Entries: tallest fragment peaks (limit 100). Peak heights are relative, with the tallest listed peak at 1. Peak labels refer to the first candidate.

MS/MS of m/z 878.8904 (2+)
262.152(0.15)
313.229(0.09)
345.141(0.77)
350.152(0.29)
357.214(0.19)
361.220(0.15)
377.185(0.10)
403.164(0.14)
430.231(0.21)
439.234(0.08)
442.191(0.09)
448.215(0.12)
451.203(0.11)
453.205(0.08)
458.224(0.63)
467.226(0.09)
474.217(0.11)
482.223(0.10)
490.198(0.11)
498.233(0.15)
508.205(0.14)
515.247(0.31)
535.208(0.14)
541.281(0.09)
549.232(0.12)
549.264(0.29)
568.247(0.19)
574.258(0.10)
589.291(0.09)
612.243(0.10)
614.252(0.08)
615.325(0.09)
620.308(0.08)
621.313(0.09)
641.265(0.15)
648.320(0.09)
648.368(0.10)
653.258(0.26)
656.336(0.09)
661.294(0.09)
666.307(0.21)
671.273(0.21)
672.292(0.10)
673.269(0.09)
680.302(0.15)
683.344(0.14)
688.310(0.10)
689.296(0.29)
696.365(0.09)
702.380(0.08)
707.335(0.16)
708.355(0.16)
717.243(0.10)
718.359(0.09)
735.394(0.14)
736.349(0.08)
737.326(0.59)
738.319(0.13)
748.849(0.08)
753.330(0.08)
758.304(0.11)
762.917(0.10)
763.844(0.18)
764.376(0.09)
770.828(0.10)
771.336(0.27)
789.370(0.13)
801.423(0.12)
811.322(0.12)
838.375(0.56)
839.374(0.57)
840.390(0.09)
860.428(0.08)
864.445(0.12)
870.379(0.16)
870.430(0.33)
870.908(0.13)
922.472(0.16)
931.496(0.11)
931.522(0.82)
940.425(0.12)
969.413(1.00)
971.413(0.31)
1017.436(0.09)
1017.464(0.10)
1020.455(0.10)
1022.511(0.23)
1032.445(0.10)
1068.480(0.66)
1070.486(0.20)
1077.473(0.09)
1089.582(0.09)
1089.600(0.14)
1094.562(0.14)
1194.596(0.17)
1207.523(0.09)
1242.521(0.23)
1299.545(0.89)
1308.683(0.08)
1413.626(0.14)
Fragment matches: y9 969.413, y12 1299.545, b3 345.141, y10 1068.480, b4 458.224, y7 737.326, y8 isotope 839.374, y8 838.375, b5 515.247, y5 549.264, b6 689.296, b7-NH3 771.336, y11 1242.521, a4 430.231, b6-H2O 671.273, y14^2+ 763.844, precursor-NH3^2+ 870.379, y12-H2O^2+ 641.265, y6 680.302, y2 262.152, y4 448.215, y3 377.185, b9 1020.455, b10 1077.473, a6 661.294
Proposed sequence: TENIGC(pam)VMTGMTADSR (very high)
Matched intensity: 46% | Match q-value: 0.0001 | Source protein: Proteasome subunit alpha type-6 (PSMA6, P60900) | Location: 73-88 | Residues whose order the peaks leave open: T1-E2, S15-R16

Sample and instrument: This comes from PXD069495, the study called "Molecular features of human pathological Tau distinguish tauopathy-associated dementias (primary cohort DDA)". Sample species: Homo sapiens. Sample details: material: cerebral cortex; clinical group: Alzheimer disease; extract: sarkosyl-insoluble fraction. Proteins were subjected to digestion with trypsin. Acquired on timsTOF Pro.